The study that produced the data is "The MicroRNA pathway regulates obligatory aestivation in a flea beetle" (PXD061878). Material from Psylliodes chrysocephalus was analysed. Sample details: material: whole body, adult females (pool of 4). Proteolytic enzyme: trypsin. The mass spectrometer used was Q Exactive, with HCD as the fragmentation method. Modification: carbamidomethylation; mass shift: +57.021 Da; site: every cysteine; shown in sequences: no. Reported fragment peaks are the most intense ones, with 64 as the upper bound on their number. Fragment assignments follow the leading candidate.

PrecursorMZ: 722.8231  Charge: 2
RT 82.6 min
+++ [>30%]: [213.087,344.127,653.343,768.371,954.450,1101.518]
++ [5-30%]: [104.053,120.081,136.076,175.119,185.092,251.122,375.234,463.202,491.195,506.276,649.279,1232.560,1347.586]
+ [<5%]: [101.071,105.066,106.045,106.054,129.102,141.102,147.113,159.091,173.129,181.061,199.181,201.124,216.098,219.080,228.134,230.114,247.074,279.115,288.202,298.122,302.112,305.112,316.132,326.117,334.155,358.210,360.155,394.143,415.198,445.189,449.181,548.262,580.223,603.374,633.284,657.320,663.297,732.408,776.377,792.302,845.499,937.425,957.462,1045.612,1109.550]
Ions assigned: 175.12 y1; 288.20 y2; 375.23 y3; 506.28 y4; 653.34 y5; 768.37 y6; 954.45 y7; 1101.52 y8; 1232.56 y9; 1347.59 y10; 213.09 b2; 344.13 b3; 491.20 b4; 792.30 b6; 358.21 y3-NH3; 937.43 y7-NH3; 326.12 b3-H2O; 185.09 a2; 316.13 a3; 463.20 a4; 173.13 internal SL-CO; 201.12 internal SL; 219.08 internal MS; 247.07 internal DM; 251.12 internal MF-CO; 279.12 internal MF; 302.11 internal WD; 334.16 internal FW; 394.14 internal DMF; 449.18 internal FWD; 580.22 internal DMFW; 104.05 imm(M); 120.08 imm(F); 159.09 imm(W)
Hits:
1) PDMFWDFMSLR (99%)
Modified residues: none | Monoisotopic mass: 1443.6315 Da | Intensity explained: 88% | Bond coverage: 10 of 10 | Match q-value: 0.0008 | Protein: Catalase (PSYICH_LOCUS2330, A0A9P0CCJ7) | Protein's organism: Psylliodes chrysocephalus